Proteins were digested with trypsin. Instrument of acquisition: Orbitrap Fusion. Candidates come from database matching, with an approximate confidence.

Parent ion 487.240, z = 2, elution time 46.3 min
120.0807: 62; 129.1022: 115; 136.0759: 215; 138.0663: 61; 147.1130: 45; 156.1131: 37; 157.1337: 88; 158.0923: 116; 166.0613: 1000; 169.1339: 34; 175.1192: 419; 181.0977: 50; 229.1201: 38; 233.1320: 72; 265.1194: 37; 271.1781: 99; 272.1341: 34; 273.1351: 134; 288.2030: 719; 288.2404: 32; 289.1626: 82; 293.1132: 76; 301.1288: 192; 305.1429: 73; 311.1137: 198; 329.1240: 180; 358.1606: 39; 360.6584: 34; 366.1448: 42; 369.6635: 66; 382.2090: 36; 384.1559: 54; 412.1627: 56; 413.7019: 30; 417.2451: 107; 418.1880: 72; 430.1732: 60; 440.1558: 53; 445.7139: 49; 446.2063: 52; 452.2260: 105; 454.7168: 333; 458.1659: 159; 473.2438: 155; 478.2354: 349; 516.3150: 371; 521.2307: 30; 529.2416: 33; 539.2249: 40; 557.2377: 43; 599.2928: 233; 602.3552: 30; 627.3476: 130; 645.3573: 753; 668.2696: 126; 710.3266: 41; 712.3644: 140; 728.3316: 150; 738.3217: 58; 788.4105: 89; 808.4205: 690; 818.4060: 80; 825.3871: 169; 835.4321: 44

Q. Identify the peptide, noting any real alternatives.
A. [Formyl]-HYEVEIR, 0.90

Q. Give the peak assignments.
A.
b1	166.0613
y5	645.3573
y2	288.2030
y6	808.4205
y1	175.1192
y4	516.3150
precursor-H2O(2+)	478.2354
imm Y	136.0759
b2-H2O	311.1137
a2	301.1288
b2	329.1240
b3	458.1659
y5-H2O	627.3476
b5-H2O	668.2696
y1-NH3	158.0923
y3	417.2451
y2-NH3	271.1781
int(YE)	293.1132
a1	138.0663
a3	430.1732
b3-H2O	440.1558
b4	557.2377
b4-H2O	539.2249
int(EVE)	358.1606
int(EV)	229.1201
int(YE-CO)	265.1194
a4	529.2416

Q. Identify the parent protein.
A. Very-long-chain enoyl-CoA reductase (Tecr, Q9CY27), residues 3 to 9.